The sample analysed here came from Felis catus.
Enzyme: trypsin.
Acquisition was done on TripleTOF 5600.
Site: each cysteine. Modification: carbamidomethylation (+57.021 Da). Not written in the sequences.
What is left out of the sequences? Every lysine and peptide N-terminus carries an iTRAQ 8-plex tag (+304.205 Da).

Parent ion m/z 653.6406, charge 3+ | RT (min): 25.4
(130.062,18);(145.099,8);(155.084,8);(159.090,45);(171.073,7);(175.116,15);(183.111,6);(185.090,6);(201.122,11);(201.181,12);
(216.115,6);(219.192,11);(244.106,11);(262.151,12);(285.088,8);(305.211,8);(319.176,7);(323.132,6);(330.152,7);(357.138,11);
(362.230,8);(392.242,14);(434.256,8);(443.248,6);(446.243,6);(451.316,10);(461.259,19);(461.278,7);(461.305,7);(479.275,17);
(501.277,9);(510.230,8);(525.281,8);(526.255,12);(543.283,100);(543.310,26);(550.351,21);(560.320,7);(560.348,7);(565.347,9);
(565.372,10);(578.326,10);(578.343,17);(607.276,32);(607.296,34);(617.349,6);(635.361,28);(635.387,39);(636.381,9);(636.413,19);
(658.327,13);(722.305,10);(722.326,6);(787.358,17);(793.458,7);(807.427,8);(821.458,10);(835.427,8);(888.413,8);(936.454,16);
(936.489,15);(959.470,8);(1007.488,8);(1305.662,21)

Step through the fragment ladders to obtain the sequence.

Neutral mass 1957.900 Da (precursor m/z 653.6406, 3+).

In the y series, reading runs from the C-terminus and begins at water plus a proton (19.018):
y1 175.116: +156.098 = R
y2 262.151: +87.035 = S
y4 510.230: +248.079 = a gap that may be M(+15.99) + T (this step gives no order)
y5 607.296: +97.066 = P
y6 722.305: +115.009 = D
The gap from the last y ion to the whole peptide (MH+) is 1236.60, which corresponds to a gap that this step does not resolve

b series (read from the N-terminus; start 1.007, a proton):
b1 392.242: +391.235 = S with the terminal +304.21
b2 479.275: +87.033 = S
b3 578.343: +99.068 = V
b4 635.361: +57.018 = G
b5 821.458: +186.097 = W
b6 936.489: +115.031 = D

From b 936.489, y 722.305 and the neutral mass: 301.12 = a gap that may be D + W (this step gives no order)

So far the sequence reads SSVGWD<gap 301.12>DP<gap 248.079>SR, with masses in place of the unread parts.

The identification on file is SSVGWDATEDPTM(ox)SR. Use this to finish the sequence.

- ATE: calculated 301.127, observed 301.12
- TM(ox): calculated 248.083, observed 248.079
Its calculated mass is 1957.899 Da, and the precursor gives 1957.900.

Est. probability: 99%
Matched peaks: [(159.090, "immonium W"), (175.116, "y1"), (262.151, "y2"), (305.211, "whole tag"), (392.242, "b1"), (461.259, "b2-H2O"), (479.275, "b2"), (510.230, "y4"), (543.283, "y5-CH4SO"), (550.351, "a3"), (578.343, "b3"), (607.296, "y5"), (617.349, "b4-H2O"), (635.361, "b4"), (722.305, "y6"), (787.358, "y7-CH4SO"), (821.458, "b5"), (936.489, "b6")]